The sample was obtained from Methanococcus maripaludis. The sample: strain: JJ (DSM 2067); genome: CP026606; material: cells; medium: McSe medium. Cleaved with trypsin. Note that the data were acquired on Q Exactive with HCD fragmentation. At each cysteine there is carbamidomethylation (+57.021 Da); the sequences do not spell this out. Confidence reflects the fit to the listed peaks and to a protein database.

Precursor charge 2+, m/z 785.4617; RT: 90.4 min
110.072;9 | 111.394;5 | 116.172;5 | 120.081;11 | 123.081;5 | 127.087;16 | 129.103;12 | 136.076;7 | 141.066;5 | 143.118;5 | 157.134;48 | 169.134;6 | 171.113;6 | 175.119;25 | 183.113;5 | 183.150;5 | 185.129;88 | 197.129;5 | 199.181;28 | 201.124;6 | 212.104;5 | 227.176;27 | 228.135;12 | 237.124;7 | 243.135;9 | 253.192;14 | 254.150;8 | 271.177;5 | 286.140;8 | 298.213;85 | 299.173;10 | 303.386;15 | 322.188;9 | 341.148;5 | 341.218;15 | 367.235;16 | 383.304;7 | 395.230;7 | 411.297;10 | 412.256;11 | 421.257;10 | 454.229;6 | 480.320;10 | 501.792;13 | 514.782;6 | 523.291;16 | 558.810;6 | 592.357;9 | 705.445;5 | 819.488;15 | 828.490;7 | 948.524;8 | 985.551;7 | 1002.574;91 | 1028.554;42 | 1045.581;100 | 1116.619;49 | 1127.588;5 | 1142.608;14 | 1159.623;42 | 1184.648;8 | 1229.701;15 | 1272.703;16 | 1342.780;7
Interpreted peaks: 175.12 = y1, 322.19 = y2, 421.26 = y3, 592.36 = y4, 705.45 = y5, 819.49 = y6, 948.52 = y7, 1045.58 = y8, 523.29 = y8++, 1159.62 = y9, 1272.70 = y10, 185.13 = b2, 298.21 = b3, 411.30 = b4, 1028.55 = y8-NH3, 514.78 = y8-NH3++, 1142.61 = y9-NH3, 157.13 = a2, 383.30 = a4, 199.18 = int IL-CO, 212.10 = int NP, 227.18 = int IL, 228.14 = int LN, 271.18 = int K(carb)V, 341.15 = int NPE, 341.22 = int LLN, 454.23 = int LNPE, 120.08 = immonium F
Peptide call: AILLNPENIK(carb)VFR
Conf.: high, 90%
Elemental formula: C72H120N20O19 | Backbone bonds with an ion: 11 of 12 | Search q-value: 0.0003 | Neutral mass: 1568.909 Da | Residues whose order the peaks leave open: A1-I2